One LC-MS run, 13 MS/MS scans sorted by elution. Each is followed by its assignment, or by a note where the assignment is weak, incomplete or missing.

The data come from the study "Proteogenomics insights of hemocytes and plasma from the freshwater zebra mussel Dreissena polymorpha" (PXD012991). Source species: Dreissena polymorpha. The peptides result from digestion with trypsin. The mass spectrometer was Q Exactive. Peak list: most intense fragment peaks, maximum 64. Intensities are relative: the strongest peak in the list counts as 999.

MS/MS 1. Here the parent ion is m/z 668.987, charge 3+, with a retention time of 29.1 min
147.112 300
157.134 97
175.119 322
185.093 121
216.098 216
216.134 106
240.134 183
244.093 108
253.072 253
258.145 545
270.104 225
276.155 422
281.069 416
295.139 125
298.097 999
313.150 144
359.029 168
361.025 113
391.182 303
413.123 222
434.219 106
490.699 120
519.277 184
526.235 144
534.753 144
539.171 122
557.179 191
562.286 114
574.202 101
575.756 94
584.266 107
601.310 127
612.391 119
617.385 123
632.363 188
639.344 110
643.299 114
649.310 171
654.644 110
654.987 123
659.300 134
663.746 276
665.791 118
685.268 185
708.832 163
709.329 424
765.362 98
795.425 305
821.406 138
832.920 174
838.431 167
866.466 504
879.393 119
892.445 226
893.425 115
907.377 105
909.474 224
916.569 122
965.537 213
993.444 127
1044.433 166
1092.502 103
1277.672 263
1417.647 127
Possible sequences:
  C(cam)HDGSK(carb)PSQVAYLKDEK (0.85)
PTMs: carbamidomethylation on C1 and carbamylation on K6
Share of listed intensity explained: 45%
Cleavages seen: 12 of 16
Fragment ions:
y1 +K	147.112
y2 +E	276.155
y3 +D	391.182
y4 +K	519.277
y5 +L	632.363
y6 +Y	795.425
y7 +A	866.466
y8 +V	965.537
y11 +PSQ	1277.672
y11++	639.344
b2 +C(cam)H	298.097
b3 +D	413.123
b5 +GS	557.179
y2-H2O	258.145
b5-H2O	539.171
a2	270.104
internal PS	185.093
internal SQ	216.098
internal PSQ-H2O	295.139
internal PSQ	313.150

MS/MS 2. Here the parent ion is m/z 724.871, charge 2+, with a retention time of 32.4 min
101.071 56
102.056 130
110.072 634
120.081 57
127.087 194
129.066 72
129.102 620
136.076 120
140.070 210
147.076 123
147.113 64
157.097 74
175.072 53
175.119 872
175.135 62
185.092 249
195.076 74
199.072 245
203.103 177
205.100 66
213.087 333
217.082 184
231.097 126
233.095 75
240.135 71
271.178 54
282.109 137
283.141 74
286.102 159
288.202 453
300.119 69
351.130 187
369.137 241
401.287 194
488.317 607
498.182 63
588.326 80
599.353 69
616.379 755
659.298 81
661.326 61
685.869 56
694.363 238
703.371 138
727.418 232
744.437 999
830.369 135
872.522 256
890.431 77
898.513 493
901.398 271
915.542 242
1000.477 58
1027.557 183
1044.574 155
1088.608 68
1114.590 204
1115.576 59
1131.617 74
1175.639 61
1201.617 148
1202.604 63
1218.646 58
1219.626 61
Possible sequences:
  ETSSEK(carb)QQSIIR (0.90)
PTMs: carbamylation on K6
Share of listed intensity explained: 58%
Cleavages seen: 10 of 11
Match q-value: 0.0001
Fragment ions:
y1 +R	175.119
y2 +I	288.202
y3 +I	401.287
y4 +S	488.317
y5 +Q	616.379
y6 +Q	744.437
y7 +K(carb)	915.542
y8 +E	1044.574
y9 +S	1131.617
y10 +S	1218.646
b2 +ET	231.097
y2-NH3	271.178
y5-NH3	599.353
y6-NH3	727.418
y7-NH3	898.513
y8-NH3	1027.557
y9-NH3	1114.590
y10-NH3	1201.617
b2-H2O	213.087
b3-H2O	300.119
a1	102.056
a2	203.103
internal SS-CO	147.076
internal SS	175.072
internal SE-H2O	199.072
internal SE	217.082
Q immonium	101.071

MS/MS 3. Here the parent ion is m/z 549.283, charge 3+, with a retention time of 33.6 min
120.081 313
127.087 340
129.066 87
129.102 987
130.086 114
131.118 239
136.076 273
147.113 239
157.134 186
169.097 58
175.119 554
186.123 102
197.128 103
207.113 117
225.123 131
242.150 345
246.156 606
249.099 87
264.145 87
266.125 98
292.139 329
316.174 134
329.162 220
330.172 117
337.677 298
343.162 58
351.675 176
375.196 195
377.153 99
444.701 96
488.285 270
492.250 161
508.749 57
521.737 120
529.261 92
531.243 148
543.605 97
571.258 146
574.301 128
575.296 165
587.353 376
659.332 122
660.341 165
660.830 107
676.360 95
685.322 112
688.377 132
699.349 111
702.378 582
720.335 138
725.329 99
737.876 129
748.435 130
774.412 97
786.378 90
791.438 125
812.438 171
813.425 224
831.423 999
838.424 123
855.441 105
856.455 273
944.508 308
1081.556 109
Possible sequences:
  K(carb)HQQHIEDVLEAR (0.40)
  (carb)-KHQQHIEDVLEAR (0.40)
The fragments leave the site open.
Fragment ions for the leading candidate:
y1 +R	175.119
y2 +A	246.156
y3 +E	375.196
y4 +L	488.285
y5 +V	587.353
y6 +D	702.378
y7 +E	831.423
y8 +I	944.508
y9 +H	1081.556
y12++ +HQQ	737.876
y12+++	492.250
b5++	351.675
y11-H2O++	660.341
y11-NH3++	660.830
b2-NH3	292.139
b5-NH3	685.322
b5-NH3++	343.162
b8-NH3++	521.737
precursor-NH3+++	543.605
internal HQ	266.125
internal HQQH	531.243

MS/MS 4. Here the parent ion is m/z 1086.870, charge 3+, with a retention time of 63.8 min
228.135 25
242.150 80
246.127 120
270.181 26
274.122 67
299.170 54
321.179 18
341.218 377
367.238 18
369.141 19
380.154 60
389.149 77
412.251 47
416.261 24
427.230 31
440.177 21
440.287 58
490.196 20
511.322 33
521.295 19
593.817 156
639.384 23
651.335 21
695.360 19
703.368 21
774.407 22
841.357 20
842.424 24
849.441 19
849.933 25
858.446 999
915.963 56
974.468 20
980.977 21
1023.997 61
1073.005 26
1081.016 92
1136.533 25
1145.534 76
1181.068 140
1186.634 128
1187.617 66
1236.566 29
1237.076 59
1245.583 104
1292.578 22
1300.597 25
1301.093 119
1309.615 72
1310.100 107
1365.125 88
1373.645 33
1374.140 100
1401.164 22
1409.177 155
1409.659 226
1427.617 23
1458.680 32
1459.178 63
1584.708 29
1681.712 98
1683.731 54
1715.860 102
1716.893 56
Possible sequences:
  VLQVAQQEAENSEDPAFVDNVNRASEQLR with an M+2 precursor (0.95)
PTMs: none
Share of listed intensity explained: 77%
Cleavages seen: 16 of 28
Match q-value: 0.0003
Fragment ions:
y3 +QLR	416.261
y6 +ASE	703.368
y10	1186.634
y10++	593.817
y11++ +D	651.335
y13++ +FV	774.407
y15 +PA	1715.860
y15++	858.446
y16++ +D	915.963
y18++ +SE	1023.997
y19++ +N	1081.016
y20++ +E	1145.534
y21++ +A	1181.068
y22++ +E	1245.583
y23++ +Q	1309.615
y24++ +Q	1373.645
y25++ +A	1409.177
y26++ +V	1458.680
b3 +VLQ	341.218
b4 +V	440.287
b5 +A	511.322
b6 +Q	639.384
y15-H2O++	849.441
y15-NH3++	849.933
y20-H2O++	1136.533
y22-H2O++	1236.566
y22-NH3++	1237.076
y23-H2O++	1300.597
y23-NH3++	1301.093
y24-NH3++	1365.125
b13-NH3	1409.659
internal QV	228.135
internal LQ	242.150
internal QVA	299.170
internal QVAQ	427.230
y24++ isotope	1374.140
y26++ isotope	1459.178

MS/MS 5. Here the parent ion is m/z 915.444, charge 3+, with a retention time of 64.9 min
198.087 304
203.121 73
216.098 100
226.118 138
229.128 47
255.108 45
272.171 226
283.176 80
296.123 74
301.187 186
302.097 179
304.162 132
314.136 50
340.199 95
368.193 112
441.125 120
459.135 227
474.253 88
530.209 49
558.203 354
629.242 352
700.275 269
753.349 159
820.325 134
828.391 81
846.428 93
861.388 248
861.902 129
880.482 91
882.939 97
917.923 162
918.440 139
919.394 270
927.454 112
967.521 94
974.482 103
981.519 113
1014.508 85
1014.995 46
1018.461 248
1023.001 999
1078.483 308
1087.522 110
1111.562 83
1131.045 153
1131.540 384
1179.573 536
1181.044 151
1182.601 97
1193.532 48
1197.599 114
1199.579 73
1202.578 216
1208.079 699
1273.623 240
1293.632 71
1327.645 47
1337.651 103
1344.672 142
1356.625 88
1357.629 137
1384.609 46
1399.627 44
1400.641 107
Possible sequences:
  GTGLGPSEPLLSEGRVDSEAINMEER with an M+1 precursor (0.99)
PTMs: none
Share of listed intensity explained: 45%
Cleavages seen: 13 of 25
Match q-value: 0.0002
Fragment ions:
y2 +ER	304.162
y9	1078.483
y10 +D	1193.532
y13++ +GRV	753.349
y15++ +SE	861.388
y16++ +L	917.923
y17++ +L	974.482
y18++ +P	1023.001
y19++ +E	1087.522
y20++ +S	1131.045
y21++ +P	1179.573
y22++ +G	1208.079
b3 +GTG	216.098
y18-NH3++	1014.508
y22-NH3++	1199.579
b3-H2O	198.087
b5-H2O	368.193
internal PSE-H2O	296.123
internal PSE	314.136
y20++ isotope	1131.540

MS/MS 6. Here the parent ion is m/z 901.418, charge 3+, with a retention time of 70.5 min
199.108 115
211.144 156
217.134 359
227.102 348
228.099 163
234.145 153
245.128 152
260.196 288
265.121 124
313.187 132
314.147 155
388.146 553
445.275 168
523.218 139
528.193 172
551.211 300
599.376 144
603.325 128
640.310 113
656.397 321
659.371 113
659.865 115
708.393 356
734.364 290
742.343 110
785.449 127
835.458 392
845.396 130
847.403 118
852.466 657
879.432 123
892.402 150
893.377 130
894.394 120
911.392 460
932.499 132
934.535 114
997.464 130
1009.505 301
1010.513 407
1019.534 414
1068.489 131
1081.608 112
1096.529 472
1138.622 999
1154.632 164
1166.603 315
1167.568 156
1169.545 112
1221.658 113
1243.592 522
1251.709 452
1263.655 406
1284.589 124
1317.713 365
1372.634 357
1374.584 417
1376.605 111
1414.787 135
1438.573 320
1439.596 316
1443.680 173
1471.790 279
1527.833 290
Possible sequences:
  EYVM(ox)RSEPEEGDPFSFEGPEIIK with an M+1 precursor (0.90)
PTMs: oxidation on M4
Share of listed intensity explained: 24%
Cleavages seen: 10 of 22
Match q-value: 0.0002
Fragment ions:
y2 +IK	260.196
y5 +PEI	599.376
y6 +G	656.397
y7 +E	785.449
y8 +F	932.499
y9 +S	1019.534
y10 +F	1166.603
y11 +P	1263.655
y15++	847.403
b7	911.392
b12	1438.573
b7-H2O	893.377
b12-CH4SO	1374.584
a2	265.121
internal PEEGD	528.193

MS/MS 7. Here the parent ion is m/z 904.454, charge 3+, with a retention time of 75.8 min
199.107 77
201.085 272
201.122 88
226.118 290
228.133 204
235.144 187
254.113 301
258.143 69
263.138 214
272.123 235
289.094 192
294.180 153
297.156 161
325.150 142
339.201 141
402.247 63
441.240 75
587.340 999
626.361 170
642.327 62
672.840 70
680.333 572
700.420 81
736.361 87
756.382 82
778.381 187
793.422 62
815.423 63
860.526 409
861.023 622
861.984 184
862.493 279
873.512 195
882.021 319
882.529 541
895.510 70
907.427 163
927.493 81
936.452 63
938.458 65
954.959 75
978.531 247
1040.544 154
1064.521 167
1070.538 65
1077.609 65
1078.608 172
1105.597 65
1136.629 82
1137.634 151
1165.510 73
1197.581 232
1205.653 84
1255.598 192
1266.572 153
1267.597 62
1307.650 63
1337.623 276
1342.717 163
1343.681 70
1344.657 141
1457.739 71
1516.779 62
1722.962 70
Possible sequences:
  EAAAC(cam)QENNPLGLHQVMFIPTIEK with an M+1 precursor (0.90)
PTMs: carbamidomethylation on C5
Share of listed intensity explained: 31%
Cleavages seen: 10 of 23
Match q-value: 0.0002
Fragment ions:
y5	587.340
y6 +I	700.420
y8 +MF	978.531
y9 +V	1077.609
y10 +Q	1205.653
y11 +H	1342.717
y15	1722.962
y15++	861.984
y18++ +ENN	1040.544
b2 +EA	201.085
b3 +A	272.123
y2-H2O	258.143
b3-H2O	254.113
b4-H2O	325.150
y15++ isotope	862.493
y9 isotope	1078.608

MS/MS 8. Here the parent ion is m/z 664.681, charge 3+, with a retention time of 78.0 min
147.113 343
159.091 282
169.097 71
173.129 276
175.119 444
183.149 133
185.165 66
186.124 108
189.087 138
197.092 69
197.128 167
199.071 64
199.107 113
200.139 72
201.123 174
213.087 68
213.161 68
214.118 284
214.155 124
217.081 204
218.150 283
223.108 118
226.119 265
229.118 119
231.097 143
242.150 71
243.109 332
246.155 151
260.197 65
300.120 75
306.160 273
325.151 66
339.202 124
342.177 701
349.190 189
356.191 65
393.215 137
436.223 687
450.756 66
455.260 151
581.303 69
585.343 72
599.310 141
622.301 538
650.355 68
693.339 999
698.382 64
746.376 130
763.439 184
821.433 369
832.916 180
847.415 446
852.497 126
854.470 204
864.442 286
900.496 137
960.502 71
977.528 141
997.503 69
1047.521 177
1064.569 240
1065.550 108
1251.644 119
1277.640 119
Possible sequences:
  VNQIGSVTESIK(carb)AWSMAK (0.90)
PTMs: carbamylation on K12
Share of listed intensity explained: 64%
Cleavages seen: 14 of 17
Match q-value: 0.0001
Fragment ions:
y1 +K	147.113
y2 +A	218.150
y3 +M	349.190
y4 +S	436.223
y5 +W	622.301
y6 +A	693.339
y7 +K(carb)	864.442
y8 +I	977.528
y9 +S	1064.569
b2 +VN	214.118
b3 +Q	342.177
b4 +I	455.260
b6 +GS	599.310
b7 +V	698.382
b12++	650.355
y2-H2O	200.139
y2-NH3	201.123
y7-NH3	847.415
y8-NH3	960.502
y9-NH3	1047.521
b2-NH3	197.092
b3-NH3	325.151
b6-H2O	581.303
b10-H2O	997.503
a2	186.124
internal ES-CO	189.087
internal ES-H2O	199.071
internal TE-H2O	213.087
internal QI-CO	214.155
internal ES	217.081
internal TE	231.097
internal QI	242.150
internal NQ	243.109
internal NQI	356.191
W immonium	159.091

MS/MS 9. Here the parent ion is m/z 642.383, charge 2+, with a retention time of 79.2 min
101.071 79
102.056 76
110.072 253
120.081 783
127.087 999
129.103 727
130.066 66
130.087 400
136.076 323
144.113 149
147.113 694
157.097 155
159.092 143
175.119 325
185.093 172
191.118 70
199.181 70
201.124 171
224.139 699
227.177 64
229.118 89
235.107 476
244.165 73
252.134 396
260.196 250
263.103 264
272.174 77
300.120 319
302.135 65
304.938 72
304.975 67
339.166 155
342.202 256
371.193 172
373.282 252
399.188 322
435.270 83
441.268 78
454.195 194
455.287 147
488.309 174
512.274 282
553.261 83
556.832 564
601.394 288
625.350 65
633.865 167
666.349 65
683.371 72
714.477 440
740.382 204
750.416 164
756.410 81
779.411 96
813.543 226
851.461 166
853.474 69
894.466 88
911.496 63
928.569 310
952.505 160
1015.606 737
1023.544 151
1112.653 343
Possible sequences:
  K(carb)PSDVIIDLIK (0.85)
  (carb)-KPSDVIIDLIK (0.05)
The fragments leave the site open.
PTMs: carbamylation on K1
Share of listed intensity explained: 54%
Cleavages seen: 10 of 10
Fragment ions for the leading candidate:
y1 +K	147.113
y2 +I	260.196
y3 +L	373.282
y4 +D	488.309
y5 +I	601.394
y6 +I	714.477
y7 +V	813.543
y8 +D	928.569
y9 +S	1015.606
y10 +P	1112.653
y10++	556.832
b6	683.371
b8 +ID	911.496
y1-H2O	129.103
y1-NH3	130.087
b2-NH3	252.134
b3-NH3	339.166
b4-NH3	454.195
b5-NH3	553.261
b6-NH3	666.349
b8-NH3	894.466
a1	144.113
precursor-NH3++	633.865
internal PSD	300.120
internal SDV	302.135
internal IID	342.202
internal PSDV	399.188
internal DVII	441.268
internal IIDL	455.287
internal PSDVI	512.274

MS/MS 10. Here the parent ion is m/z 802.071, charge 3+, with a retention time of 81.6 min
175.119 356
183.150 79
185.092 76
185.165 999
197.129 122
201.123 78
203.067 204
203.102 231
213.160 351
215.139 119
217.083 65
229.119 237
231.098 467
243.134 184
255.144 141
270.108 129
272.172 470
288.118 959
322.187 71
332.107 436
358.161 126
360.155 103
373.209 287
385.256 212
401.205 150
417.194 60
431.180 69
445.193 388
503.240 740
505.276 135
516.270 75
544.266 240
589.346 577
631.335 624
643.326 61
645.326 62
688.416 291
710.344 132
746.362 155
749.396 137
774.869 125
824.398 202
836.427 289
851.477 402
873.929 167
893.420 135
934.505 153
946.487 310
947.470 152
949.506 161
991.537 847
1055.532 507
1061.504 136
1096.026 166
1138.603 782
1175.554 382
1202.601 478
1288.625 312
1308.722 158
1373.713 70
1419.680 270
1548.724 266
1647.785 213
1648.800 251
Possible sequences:
  LVSDELVVEMINDSLDKPAC(cam)R with an M+1 precursor (0.99)
PTMs: carbamidomethylation on C20
Share of listed intensity explained: 43%
Cleavages seen: 14 of 20
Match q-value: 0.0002
Fragment ions:
y1 +R	175.119
y4 +PAC(cam)	503.240
y5 +K	631.335
y6 +D	746.362
y8 +SL	946.487
y9 +D	1061.504
y10 +N	1175.554
y11 +I	1288.625
y12 +M	1419.680
y12++	710.344
y13 +E	1548.724
y13++	774.869
y14 +V	1647.785
y14++	824.398
y15++ +V	873.929
y19++	1096.026
b2 +LV	213.160
b5 +SDE	544.266
a2	185.165
a5	516.270
internal SDE	332.107
internal DEL	358.161
internal VSDE	431.180
internal SDEL	445.193
y14 isotope	1648.800

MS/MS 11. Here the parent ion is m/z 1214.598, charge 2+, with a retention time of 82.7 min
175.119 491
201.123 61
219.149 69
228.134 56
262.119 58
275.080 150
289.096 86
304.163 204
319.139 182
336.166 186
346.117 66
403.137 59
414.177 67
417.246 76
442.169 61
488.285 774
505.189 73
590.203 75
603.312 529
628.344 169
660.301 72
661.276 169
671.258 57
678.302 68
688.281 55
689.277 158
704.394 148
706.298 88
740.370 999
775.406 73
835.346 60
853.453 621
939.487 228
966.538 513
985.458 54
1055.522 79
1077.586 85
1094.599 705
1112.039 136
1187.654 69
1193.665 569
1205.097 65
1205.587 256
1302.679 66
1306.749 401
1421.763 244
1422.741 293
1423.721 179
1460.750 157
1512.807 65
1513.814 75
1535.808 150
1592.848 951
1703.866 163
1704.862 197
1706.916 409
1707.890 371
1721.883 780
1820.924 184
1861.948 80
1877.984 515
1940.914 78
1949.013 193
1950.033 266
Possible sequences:
  GFNC(cam)AGVEGNDIVQLLHDAIER with an M+1 precursor (0.99)
PTMs: carbamidomethylation on C4
Share of listed intensity explained: 76%
Cleavages seen: 19 of 21
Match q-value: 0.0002
Fragment ions:
y1 +R	175.119
y2 +E	304.163
y3 +I	417.246
y4 +A	488.285
y5 +D	603.312
y6 +H	740.370
y7 +L	853.453
y8 +L	966.538
y9 +Q	1094.599
y10 +V	1193.665
y11 +I	1306.749
y12 +D	1421.763
y13 +N	1535.808
y14 +G	1592.848
y15 +E	1721.883
y17 +GV	1877.984
y17++	939.487
y18 +A	1949.013
y20++ +NC(cam)	1112.039
b3 +GFN	319.139
b7	706.298
b8 +E	835.346
y15-H2O	1703.866
y15-NH3	1704.862
b6-NH3	590.203
b7-H2O	688.281
b7-NH3	689.277
a7	678.302
precursor-H2O++	1205.097
precursor-NH3++	1205.587
internal VQ	228.134
internal FN	262.119
internal NC(cam)	275.080
internal C(cam)AG	289.096
internal NC(cam)A	346.117
internal NC(cam)AG	403.137
y18 isotope	1950.033

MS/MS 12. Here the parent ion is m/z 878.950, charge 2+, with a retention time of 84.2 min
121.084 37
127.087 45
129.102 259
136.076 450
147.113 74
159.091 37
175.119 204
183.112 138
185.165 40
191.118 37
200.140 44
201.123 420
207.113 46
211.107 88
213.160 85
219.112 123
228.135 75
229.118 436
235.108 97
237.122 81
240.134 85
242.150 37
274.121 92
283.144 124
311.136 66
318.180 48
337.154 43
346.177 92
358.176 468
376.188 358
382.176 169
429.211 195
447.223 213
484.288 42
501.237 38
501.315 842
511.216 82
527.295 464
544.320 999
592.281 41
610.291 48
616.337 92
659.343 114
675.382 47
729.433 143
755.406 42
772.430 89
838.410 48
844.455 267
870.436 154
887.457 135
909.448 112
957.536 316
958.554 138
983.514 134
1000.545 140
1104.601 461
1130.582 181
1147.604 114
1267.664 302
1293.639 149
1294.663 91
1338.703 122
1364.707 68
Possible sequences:
  EVFAYFLDLDPK(carb)TR (0.85)
PTMs: carbamylation on K12
Share of listed intensity explained: 59%
Cleavages seen: 10 of 13
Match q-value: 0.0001
Fragment ions:
y1 +R	175.119
y4 +PK(carb)T	544.320
y5 +D	659.343
y6 +L	772.430
y7 +D	887.457
y8 +L	1000.545
y9 +F	1147.604
b2 +EV	229.118
b3 +F	376.188
b4 +A	447.223
b5 +Y	610.291
b7 +FL	870.436
y4-NH3	527.295
y6-NH3	755.406
y8-NH3	983.514
y9-NH3	1130.582
y10-NH3	1293.639
b2-H2O	211.107
b3-H2O	358.176
b4-H2O	429.211
b5-H2O	592.281
a2	201.123
internal FA-CO	191.118
internal AY-CO	207.113
internal FA	219.112
internal AY	235.108
internal YF-CO	283.144
internal YF	311.136
internal VFA	318.180
internal FAY	382.176
Y immonium	136.076

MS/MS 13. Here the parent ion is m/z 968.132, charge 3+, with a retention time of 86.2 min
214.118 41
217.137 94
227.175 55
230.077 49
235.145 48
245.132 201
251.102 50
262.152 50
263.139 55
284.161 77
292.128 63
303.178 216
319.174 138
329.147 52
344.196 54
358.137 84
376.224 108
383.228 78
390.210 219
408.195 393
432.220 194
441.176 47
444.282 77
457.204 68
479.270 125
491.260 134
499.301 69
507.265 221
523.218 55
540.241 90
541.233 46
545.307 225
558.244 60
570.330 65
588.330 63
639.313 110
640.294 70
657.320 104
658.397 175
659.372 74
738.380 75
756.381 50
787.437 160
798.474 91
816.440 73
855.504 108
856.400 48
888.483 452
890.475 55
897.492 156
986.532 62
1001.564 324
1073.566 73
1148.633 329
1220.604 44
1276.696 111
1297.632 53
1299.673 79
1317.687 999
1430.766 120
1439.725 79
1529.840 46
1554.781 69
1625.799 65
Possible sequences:
  VNDQTVVGAGGDYADYQFLTEIIEQR with an M+1 precursor (0.99)
PTMs: none
Share of listed intensity explained: 42%
Cleavages seen: 18 of 25
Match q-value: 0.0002
Fragment ions:
y2 +QR	303.178
y3 +E	432.220
y4 +I	545.307
y5 +I	658.397
y6 +E	787.437
y7 +T	888.483
y8 +L	1001.564
y9 +F	1148.633
y10 +Q	1276.696
y11 +Y	1439.725
y12 +D	1554.781
y13 +A	1625.799
b2 +VN	214.118
b3 +D	329.147
b4 +Q	457.204
b5 +T	558.244
b6 +V	657.320
b7 +V	756.381
b5-H2O	540.241
b5-NH3	541.233
b6-H2O	639.313
b6-NH3	640.294
b7-H2O	738.380
internal GGD	230.077
internal NDQ	358.137